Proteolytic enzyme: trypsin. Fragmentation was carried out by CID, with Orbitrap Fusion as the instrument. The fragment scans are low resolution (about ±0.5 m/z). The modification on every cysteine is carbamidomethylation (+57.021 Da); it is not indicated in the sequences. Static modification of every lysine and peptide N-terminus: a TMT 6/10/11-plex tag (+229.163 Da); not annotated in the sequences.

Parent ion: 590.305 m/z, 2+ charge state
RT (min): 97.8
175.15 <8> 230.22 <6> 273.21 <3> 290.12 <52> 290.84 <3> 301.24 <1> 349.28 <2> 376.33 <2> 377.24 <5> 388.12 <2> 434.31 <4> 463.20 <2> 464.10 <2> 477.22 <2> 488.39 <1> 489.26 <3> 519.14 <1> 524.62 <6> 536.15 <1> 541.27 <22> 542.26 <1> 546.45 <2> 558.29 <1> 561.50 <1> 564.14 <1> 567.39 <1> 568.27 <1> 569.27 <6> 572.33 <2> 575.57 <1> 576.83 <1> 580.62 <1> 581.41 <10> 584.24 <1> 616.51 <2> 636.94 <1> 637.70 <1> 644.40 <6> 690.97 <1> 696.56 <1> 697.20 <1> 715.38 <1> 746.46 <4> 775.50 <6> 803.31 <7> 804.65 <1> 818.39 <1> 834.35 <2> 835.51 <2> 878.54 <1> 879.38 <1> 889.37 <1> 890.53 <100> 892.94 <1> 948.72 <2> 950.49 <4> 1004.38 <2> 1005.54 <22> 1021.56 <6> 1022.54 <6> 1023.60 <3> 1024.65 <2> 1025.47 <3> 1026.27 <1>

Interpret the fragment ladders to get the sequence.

At charge 2+, a precursor m/z of 590.305 gives a neutral mass of 1178.595 Da.

Series: y; read from: C-terminus; start: water plus a proton (19.018):
y1 175.15: +156.13 = R
y2 290.12: +114.97 = D
y ion 746.46: +456.34 = a gap, perhaps K(+229.16) + V
y ion 803.31: +56.85 = G
Gap between the last y ion and the whole peptide (MH+): 376.29 = F with the terminal +229.16

We read the b series from the N-terminus, starting from a proton (1.007):
b1 377.24: +376.23 = F with the terminal +229.16
b2 434.31: +57.07 = G
b4 644.40: +210.09 = a gap, perhaps L/I + P
b5 775.50: +131.10 = M
b6 890.53: +115.03 = D
b7 1005.54: +115.01 = D
Delta (MH+ - H2O - last b): 156.05 = R

Partial sequence: FG<gap 210.09>MDDR.

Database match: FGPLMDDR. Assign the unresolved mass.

210.09 = PL (calculated 210.137)
Whole peptide: calculated 1178.596 Da, measured 1178.595.

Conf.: confident, 98%
Interpreted peaks: 890.53 b6+; 290.12 y2+; 1005.54 b7+; 581.41 precursor-H2O++; 175.15 y1+; 803.31 y7+; 644.40 b4+; 775.50 b5+; 377.24 b1+; 746.46 y6+; 434.31 b2+; 273.21 y2-NH3+; 616.51 a4+; 388.12 y3-NH3+